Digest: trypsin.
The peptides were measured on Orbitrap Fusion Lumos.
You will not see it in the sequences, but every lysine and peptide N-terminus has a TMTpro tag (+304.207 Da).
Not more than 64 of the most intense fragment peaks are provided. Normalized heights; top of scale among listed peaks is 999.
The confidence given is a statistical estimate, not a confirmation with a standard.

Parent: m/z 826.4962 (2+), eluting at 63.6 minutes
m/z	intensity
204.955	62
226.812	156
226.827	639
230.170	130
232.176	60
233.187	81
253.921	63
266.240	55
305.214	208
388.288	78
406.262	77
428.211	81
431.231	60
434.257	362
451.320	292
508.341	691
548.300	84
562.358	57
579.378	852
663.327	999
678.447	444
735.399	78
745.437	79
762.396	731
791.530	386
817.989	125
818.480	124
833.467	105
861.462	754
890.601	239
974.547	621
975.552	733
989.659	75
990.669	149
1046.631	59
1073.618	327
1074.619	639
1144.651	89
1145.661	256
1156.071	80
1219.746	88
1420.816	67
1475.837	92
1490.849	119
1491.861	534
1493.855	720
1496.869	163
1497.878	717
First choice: ENDVVLVAGK
Match confidence: 99%
Runners-up: none in contention
Chemical formula: C61[13C]14H128N14[15N]4O22 | Matched intensity: 60% | Bond coverage: 9 of 9 | Precursor neutral mass: 1650.978 Da | Residues whose order the peaks leave open: none
Assigned peaks:
305.214 whole tag
406.262 a1
428.211 internal-NDVV
434.257 b1
451.320 y1
508.341 y2
548.300 b2
579.378 y3
663.327 b3
678.447 y4
762.396 b4
791.530 y5
817.989 p-NH3++
833.467 a5
861.462 b5
890.601 y6
974.547 b6
975.552 b6 iso1
989.659 y7
1073.618 b7
1144.651 b8